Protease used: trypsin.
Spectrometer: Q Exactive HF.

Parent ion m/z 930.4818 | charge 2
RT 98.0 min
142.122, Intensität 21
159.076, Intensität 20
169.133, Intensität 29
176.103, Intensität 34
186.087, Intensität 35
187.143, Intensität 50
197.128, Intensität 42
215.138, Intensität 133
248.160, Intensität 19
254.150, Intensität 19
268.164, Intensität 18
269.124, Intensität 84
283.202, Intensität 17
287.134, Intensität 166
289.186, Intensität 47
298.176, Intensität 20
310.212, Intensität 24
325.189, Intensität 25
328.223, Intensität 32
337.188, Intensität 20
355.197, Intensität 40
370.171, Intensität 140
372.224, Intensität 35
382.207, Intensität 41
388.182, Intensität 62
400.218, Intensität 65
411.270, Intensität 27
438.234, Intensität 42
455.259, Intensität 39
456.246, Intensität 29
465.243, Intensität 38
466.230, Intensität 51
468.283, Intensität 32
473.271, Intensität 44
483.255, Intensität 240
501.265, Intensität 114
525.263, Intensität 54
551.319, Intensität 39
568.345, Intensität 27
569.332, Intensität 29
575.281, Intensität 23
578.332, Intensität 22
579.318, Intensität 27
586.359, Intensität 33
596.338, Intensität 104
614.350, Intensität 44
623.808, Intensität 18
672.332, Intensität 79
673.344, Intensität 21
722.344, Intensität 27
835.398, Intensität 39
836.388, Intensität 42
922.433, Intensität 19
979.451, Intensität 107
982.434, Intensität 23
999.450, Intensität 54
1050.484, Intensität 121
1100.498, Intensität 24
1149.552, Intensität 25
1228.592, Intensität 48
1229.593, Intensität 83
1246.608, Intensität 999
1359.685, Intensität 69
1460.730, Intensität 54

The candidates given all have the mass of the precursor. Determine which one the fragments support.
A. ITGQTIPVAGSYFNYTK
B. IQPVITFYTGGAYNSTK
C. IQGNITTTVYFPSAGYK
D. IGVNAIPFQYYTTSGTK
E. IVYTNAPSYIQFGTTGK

Result: A, ITGQTIPVAGSYFNYTK.

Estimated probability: 99%
Labelled peaks:
y2	248.160
y4	525.263
y5	672.332
y6	835.398
y7	922.433
y8	979.451
y9	1050.484
y10	1149.552
y10(2+)	575.281
y11	1246.608
y11(2+)	623.808
y12	1359.685
y13	1460.730
b2	215.138
b4	400.218
b5	501.265
b6	614.350
y11-H2O	1228.592
b2-H2O	197.128
b3-H2O	254.150
b4-H2O	382.207
b5-H2O	483.255
b6-H2O	596.338
a2	187.143
a4	372.224
a5	473.271
TG internal	159.076
GQ internal	186.087
PVA internal	268.164
TGQ-H2O internal	269.124
TGQ internal	287.134
IPV internal	310.212
PVAG internal	325.189
TGQT internal	388.182